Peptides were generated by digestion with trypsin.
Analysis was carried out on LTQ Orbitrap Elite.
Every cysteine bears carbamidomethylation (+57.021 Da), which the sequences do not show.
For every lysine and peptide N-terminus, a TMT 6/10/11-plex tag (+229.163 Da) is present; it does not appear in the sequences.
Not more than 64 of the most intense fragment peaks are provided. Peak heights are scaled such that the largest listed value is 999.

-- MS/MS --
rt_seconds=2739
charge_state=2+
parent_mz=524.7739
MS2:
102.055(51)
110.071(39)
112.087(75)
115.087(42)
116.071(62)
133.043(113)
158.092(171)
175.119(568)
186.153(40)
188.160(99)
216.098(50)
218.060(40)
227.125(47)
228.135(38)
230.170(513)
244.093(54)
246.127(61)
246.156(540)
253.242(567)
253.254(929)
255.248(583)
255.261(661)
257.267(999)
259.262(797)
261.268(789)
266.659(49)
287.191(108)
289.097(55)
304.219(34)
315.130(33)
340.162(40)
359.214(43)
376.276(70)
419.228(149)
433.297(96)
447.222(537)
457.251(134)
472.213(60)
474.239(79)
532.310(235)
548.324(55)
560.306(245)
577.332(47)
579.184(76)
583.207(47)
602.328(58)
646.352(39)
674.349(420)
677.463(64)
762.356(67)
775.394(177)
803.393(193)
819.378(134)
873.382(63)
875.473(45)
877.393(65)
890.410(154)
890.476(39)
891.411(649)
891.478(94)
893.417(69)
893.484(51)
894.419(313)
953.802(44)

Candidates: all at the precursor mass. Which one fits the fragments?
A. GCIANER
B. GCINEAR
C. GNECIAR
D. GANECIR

The answer is GCINEAR, option B. b and y ions matched: 6 for A, 9 for B, 5 for C and 3 for D.

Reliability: 0.99
Identified fragments: immonium E (102.055), immonium R-17 (112.087), immonium C(cam) (133.043), y1-17 (158.092), y1 (175.119), whole tag (230.170), y2 (246.156), b1 (287.191), int(NEA) (315.130), a2 (419.228), b2 (447.222), y4-17 (472.213), a3 (532.310), b3 (560.306), y5 (602.328), a4 (646.352), b4 (674.349), y6 (762.356), a5 (775.394), b5 (803.393)